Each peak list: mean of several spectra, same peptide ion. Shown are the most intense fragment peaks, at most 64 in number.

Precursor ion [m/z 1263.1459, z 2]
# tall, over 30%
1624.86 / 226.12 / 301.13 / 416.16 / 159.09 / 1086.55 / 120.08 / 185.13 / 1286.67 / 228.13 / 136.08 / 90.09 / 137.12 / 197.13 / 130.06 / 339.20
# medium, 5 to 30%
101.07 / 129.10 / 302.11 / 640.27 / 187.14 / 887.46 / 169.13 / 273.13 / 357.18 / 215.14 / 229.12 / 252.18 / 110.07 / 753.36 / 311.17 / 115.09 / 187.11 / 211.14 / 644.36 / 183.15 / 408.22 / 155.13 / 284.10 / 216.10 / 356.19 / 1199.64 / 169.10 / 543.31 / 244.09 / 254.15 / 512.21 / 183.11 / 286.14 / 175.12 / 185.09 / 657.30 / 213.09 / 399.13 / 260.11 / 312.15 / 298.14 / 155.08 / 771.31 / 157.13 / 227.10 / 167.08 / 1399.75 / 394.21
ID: GAINWDLMPQISIGAAGWTTLGSR[Label:13C(6)15N(4)]
Posterior probability: 90%
Mods: a heavy SILAC label on R24; Formula: C106[13C]6H175N27[15N]4O33S; Share of listed intensity explained: 38%; Residues whose order the peaks leave open: G1-N4, W5-D6, L7-M8, P9-Q10, G14-A16, G17-W18, T20-S23
Assignments: 1624.86 -> y16; 416.16 -> internal NWD; 159.09 -> imm. W; 1086.55 -> y11; 185.13 -> y1; 1286.67 -> y13; 339.20 -> internal PQI; 101.07 -> a2; 640.27 -> b6-NH3; 887.46 -> y8; 753.36 -> b7-NH3; 311.17 -> y3-H2O; 644.36 -> y6; 356.19 -> b4; 1199.64 -> y12; 543.31 -> y5; 254.15 -> y2-H2O; 657.30 -> b6; 312.15 -> y3-NH3; 1399.75 -> y14

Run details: The analysed material came from Escherichia coli. Peptides were fragmented with HCD.